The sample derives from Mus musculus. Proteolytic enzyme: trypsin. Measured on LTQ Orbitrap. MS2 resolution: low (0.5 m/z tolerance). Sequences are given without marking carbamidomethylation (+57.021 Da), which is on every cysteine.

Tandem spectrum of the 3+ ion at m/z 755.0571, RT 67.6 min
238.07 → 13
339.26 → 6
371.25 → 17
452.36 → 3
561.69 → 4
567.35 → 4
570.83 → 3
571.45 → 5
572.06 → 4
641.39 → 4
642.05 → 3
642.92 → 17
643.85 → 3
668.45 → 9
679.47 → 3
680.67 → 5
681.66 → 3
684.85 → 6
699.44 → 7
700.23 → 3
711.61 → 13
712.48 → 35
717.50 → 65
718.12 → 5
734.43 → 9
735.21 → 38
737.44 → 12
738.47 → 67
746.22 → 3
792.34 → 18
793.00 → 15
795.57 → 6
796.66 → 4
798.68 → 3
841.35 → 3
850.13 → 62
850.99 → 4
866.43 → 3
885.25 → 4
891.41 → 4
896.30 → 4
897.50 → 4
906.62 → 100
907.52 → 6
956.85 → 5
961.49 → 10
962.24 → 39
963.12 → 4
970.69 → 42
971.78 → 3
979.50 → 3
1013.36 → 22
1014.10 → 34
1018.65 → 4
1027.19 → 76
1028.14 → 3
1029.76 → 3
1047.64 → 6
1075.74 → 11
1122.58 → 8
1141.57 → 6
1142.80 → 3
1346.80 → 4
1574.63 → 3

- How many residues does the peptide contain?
  Residue count: 20.

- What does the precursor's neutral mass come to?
  2262.149 Da. Working: subtract the proton mass 1.00728 from the m/z, then multiply by 3.

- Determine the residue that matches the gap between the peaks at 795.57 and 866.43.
  With a residue mass of 71.04, alanine (A) matches the gap of 70.86.

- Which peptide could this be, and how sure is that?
  1. LPLQLDDAIR(+6.02)PEVEGEEDGR(+6.02), near certain

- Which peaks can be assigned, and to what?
  238.07 is y2, 452.36 is b4, 571.45 is b10 2+, 642.92 is y11 2+, 668.45 is y6, 699.44 is y12 2+, 711.61 is y19-H2O 3+, 717.50 is y19 3+, 735.21 is y13 2+, 792.34 is y14 2+, 795.57 is b7, 798.68 is b14 2+, 850.13 is y15 2+, 866.43 is b8, 896.30 is y8, 897.50 is y16-H2O 2+, 906.62 is y16 2+, 961.49 is y17-H2O 2+ or b9-H2O, 970.69 is y17 2+, 979.50 is b9, 1013.36 is b18 2+, 1027.19 is y18 2+, 1075.74 is y19 2+, 1122.58 is y10, 1141.57 is b10

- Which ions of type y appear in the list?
  y2, y6, y8, y10, y11, y12, y13, y14, y15, y16, y17, y18 and y19.

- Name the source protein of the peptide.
  Aspartate--tRNA ligase, cytoplasmic (Dars1, Q922B2), residues 152 to 171.

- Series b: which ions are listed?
  b4, b7, b8, b9, b10, b14 and b18.